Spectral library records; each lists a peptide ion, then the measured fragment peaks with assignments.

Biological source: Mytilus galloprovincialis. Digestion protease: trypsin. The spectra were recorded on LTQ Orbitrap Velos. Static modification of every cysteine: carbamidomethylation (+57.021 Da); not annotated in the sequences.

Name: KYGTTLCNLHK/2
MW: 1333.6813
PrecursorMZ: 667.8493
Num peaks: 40
110.07 40 immonium H
129.10 100 y1-H2O
133.04 14 immonium C(cam)
136.07 57 immonium Y
147.11 22 y1
156.08 47
169.13 16
185.09 35
187.14 42
193.10 14
202.12 28
214.12 16
215.14 16
221.09 32
223.15 17
224.10 52
230.06 39
234.12 18
242.11 65
247.14 55
251.15 38
258.05 17
266.16 67 y2-H2O
274.12 26
274.15 32 b2-H2O
275.08 76
284.17 66 y2
304.13 18
387.17 23
388.16 31 LCN internal
405.18 14
444.04 18
446.04 16
511.30 14 y4
603.80 14 y10(2+)
671.33 29 y5
703.68 16
1043.54 15 y9
1206.60 16 y10
1336.76 15
Assignment confidence: near certain

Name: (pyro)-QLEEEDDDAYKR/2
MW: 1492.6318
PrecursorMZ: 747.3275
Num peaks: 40
102.06 10 immonium E
129.10 17
136.08 18 immonium Y
158.09 9 y1-NH3
167.08 12
175.12 72 y1
181.06 9
185.06 17
195.08 20
197.13 100 a2
199.07 7
203.07 16 DD-CO internal
207.11 7 b2-H2O
213.09 18
224.14 5
225.12 27 b2
227.07 12
231.06 29 DD internal
231.10 17 EE-CO internal
241.08 61 EE-H2O internal
252.13 8
259.09 25 EE internal
269.16 6
286.19 21 y2-NH3
292.17 8 YK internal
303.21 18 y2
342.10 6
346.09 16 DDD internal
352.11 6
354.17 13 b3
449.25 7 y3-NH3
466.28 15 y3
537.32 44 y4
652.34 27 y5
767.37 22 y6
882.40 29 y7
993.43 9 y8-H2O
1011.44 18 y8
1122.47 6 y9-H2O
1140.48 8 y9
Assignment confidence: near certain

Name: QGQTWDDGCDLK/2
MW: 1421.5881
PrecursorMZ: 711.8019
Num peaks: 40
136.08 39
147.11 52 y1
155.08 39
159.09 93 immonium W
167.08 26
168.08 90 b2-H2O
169.06 70 b2-NH3
185.06 25
185.09 36
186.09 91 b2
201.12 21
207.11 29
212.10 25
213.09 28
231.06 28 DD internal
242.08 36
256.13 21
260.14 35
260.20 97 y2
269.13 21
276.07 31 CD internal
280.09 27
296.14 37 b3-H2O
297.12 100 b3-NH3
314.15 23 b3
333.09 63 DGC internal
375.22 31 y3
380.16 29
398.17 31 b4-NH3
448.11 35 DDGC internal
563.14 36
592.28 84 y5
652.25 28
707.30 61 y6
822.33 99 y7
1008.41 44 y8
1054.44 32
1109.47 25 y9
1145.40 23 b10-H2O
1166.46 45
Assignment confidence: near certain

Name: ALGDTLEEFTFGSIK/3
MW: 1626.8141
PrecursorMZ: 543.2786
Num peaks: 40
120.08 12 immonium F
157.13 11 a2
185.13 8 b2
187.14 15
199.07 9
205.10 10
215.14 13
217.08 12
221.13 49
231.11 21
241.08 11
243.13 8
249.12 25
256.09 27 GDT-H2O internal
256.96 68
259.09 10
260.20 14 y2
274.10 31 GDT internal
274.97 100
286.14 8 LGD internal
292.13 13 FGS internal
292.98 8
341.18 11
347.23 11 y3
353.04 9
369.17 10
378.17 10
404.25 33 y4
458.22 13 b5
486.71 13
551.32 38 y5
561.74 9
614.77 10
616.69 37
634.70 35
652.36 45 y6
799.43 22 y7
928.48 17 y8
1039.50 10 y9-H2O
1057.52 9 y9
Assignment confidence: near certain

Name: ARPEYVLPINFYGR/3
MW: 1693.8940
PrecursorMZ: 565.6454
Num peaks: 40
120.08 15 immonium F
136.08 29 immonium Y
158.09 11 y1-NH3
169.10 9
173.13 23
175.09 9
175.12 19 y1
183.15 52 LP-CO internal
185.10 9
199.11 34 PE-CO internal
201.12 9
211.12 100 b2-NH3
211.15 18 LP internal
215.12 8 y2-NH3
217.10 11
227.10 36 PE internal
228.15 23 b2
232.14 7 y2
234.12 26 NF-CO internal
249.12 10
262.12 8 NF internal
283.14 7
325.19 16 PIN internal
378.18 7 y3-NH3
390.17 8 PEY internal
395.21 10 y3
426.25 22 a4
433.73 8 y7(2+)
454.24 42 b4
542.28 11 y4
589.31 26 a5
617.31 47 b5
639.29 7 y5-NH3
656.32 45 y5
688.38 43 a6
716.38 59 b6
769.40 18 y6
801.47 25 a7
829.46 40 b7
866.46 68 y7
Assignment confidence: near certain

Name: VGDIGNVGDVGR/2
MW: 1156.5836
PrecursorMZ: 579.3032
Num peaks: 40
127.05 8
141.10 8
155.05 7
157.10 28 b2
158.09 27 y1-NH3
169.10 14
172.07 19 GN internal
172.11 8
173.06 7 GD internal
173.09 9
175.12 36 y1
181.10 8
183.11 7
186.12 11
187.11 10
198.09 7
200.14 8
201.12 50
209.09 7
215.12 20 y2-NH3
226.12 17
232.14 14 y2
238.12 6
240.13 8
254.11 9 b3-H2O
258.14 6
272.12 86 b3
285.16 6 IGN internal
314.18 5 y3-NH3
331.21 66 y3
357.21 11
426.16 6
503.26 47 y5
602.33 21 y6
716.37 20 y7
756.37 8 y8-NH3
773.39 100 y8
886.47 18 y9
1001.51 7 y10
1058.53 17 y11
Assignment confidence: near certain